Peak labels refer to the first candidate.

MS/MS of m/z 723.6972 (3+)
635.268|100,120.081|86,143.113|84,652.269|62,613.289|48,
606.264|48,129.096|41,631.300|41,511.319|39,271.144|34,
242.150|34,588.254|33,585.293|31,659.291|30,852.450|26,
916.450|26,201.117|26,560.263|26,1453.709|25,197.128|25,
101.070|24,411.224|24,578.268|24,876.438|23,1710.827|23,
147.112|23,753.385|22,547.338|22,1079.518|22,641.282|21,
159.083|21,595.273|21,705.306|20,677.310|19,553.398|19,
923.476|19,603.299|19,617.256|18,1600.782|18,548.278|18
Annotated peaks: 147.112 (y1 +K); 916.450 (y7); 1079.518 (y8 +Y); 1453.709 (y11 +LNF); 1600.782 (y12 +F); 242.150 (b3 +GIA); 1710.827 (y13-H2O); 101.070 (imm(Q)); 120.081 (imm(F))
Top candidate: GIAAQQFLNFYHEFINEK - fairly high, 90%
Elemental formula: C102H145N25O28; Calculated monoisotopic mass: 2168.0691 Da; Error: +0.3 ppm; Matched intensity: 22%; Bonds covered: 6 of 17; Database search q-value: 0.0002; Residues whose order the peaks leave open: G1-A3, A4-Q6, L8-F10, H12-E17

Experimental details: The sample was digested using trypsin.